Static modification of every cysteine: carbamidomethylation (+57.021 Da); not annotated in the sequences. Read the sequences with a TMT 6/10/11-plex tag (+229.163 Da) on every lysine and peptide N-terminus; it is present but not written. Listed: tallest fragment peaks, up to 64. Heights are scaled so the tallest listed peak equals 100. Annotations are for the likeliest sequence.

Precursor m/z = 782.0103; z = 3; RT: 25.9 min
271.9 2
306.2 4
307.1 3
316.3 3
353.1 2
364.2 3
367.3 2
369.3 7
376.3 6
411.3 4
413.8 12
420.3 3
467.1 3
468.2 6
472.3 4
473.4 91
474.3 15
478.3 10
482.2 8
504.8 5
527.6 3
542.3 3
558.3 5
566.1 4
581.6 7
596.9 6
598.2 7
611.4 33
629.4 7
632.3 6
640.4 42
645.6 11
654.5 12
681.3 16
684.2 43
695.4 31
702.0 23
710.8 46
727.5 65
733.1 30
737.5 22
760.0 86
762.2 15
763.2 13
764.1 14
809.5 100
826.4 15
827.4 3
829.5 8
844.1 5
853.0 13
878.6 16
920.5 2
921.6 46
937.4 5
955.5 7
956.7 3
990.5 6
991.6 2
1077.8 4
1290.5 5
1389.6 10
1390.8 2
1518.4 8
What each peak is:
- 809.5: b12^2
- 473.4: y2
- 760.0: b11^2
- 727.5: y4
- 921.6: b6
- 710.8: b11-H3PO4^2
- 640.4: y3
- 695.4: b10^2
- 762.2: y11^2
- 826.4: y5
- 474.3: y2 iso1
- 853.0: b13^2
- 413.8: y5^2
- 645.6: b9^2
- 1389.6: b10
- 478.3: y6^2
- 1518.4: b11
- 955.5: y6
- 629.4: y4-H3PO4
- 376.3: y1
- 596.9: b9-H3PO4^2
- 990.5: b7-H2O
- 844.1: b13-H2O^2
- 1290.5: b9
- 558.3: b3
- 937.4: y6-H2O
- 827.4: y5 iso1
- 542.3: y3-H3PO4
- 364.2: y4^2
- 1390.8: b10 iso1
- 271.9: y3-H3PO4^2
- 991.6: b7-H2O iso1
Candidate: AEQS(ph)PVSS(ph)DVEVSS(ph)PK
Est. probability: 0.60
Runners-up: AEQS(ph)PVS(ph)SDVEVSS(ph)PK (confidence 0.35)
These differ only in where the modification sits.
Source protein: Zinc finger protein 423 (ZNF423, Q2M1K9)
Location: 601-616
Organism: Homo sapiens
Measured neutral mass: 2343.009 Da

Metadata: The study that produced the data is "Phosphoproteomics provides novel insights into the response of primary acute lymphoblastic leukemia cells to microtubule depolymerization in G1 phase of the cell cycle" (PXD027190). The material is from Homo sapiens. Recorded for this sample: strain: ALL-5 primary acute lymphoblastic leukemia cells; material: cells (G1 phase, elutriated); health: acute lymphoblastic leukemia; medium: Iscove's Modified Dulbecco's Medium with supplements; extract: phosphopeptide enriched (TiO2 and Fe-NTA). The proteins had been digested by trypsin. Run on Orbitrap Fusion Lumos. The fragment scans are low resolution (about ±0.5 m/z).